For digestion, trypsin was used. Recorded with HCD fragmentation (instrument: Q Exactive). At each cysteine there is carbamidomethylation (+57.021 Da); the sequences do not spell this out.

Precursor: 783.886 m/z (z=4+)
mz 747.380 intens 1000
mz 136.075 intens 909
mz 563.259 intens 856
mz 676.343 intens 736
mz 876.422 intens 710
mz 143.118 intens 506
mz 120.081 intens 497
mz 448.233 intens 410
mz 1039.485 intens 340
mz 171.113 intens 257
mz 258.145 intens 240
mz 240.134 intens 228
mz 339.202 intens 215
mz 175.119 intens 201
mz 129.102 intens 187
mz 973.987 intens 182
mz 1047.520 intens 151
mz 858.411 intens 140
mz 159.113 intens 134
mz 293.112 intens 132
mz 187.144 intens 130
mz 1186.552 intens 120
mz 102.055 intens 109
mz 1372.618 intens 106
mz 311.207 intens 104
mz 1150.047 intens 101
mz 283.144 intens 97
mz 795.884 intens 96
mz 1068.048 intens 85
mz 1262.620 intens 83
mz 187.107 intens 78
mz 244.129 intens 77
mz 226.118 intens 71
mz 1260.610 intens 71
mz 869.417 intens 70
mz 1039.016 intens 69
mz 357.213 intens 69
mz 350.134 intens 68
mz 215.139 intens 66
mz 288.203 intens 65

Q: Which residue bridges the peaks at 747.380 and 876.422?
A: The spacing of 129.042 matches glutamate (E), whose residue mass is 129.043.

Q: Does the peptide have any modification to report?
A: The answer is no.

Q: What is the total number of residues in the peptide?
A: Residues: 27.

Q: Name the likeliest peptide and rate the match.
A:
1. GLSVYADKPETTKEQLGEFYEALDCLR (confident)

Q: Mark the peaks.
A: 747.380 [y_6], 136.075 [imm. Y], 563.259 [y_4], 676.343 [y_5], 876.422 [y_7], 143.118 [a_2], 120.081 [imm. F], 448.233 [y_3], 1039.485 [y_8], 171.113 [b_2], 258.145 [b_3], 240.134 [b_3-H2O], 339.202 [b_4-H2O], 175.119 [y_1], 973.987 [b_18^2], 1047.520 [b_19^2], 858.411 [y_7-H2O], 159.113 [internal SV-CO], 293.112 [internal YE], 1186.552 [y_9], 102.055 [imm. E], 1372.618 [y_11], 1150.047 [y_19^2], 1262.620 [b_12], 187.107 [internal SV], 244.129 [internal DK], 1039.016 [b_19-NH3^2], 357.213 [b_4], 350.134 [internal YAD], 288.203 [y_2]

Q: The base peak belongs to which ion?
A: The signal at m/z 747.380 corresponds to y_6, namely the last 6 residues (ALDCLR), charge 1+.

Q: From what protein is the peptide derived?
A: Alpha-1-acid glycoprotein 1 (ORM1, P02763), residues 141 to 167.

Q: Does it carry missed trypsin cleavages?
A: Uncut after K13; total 1.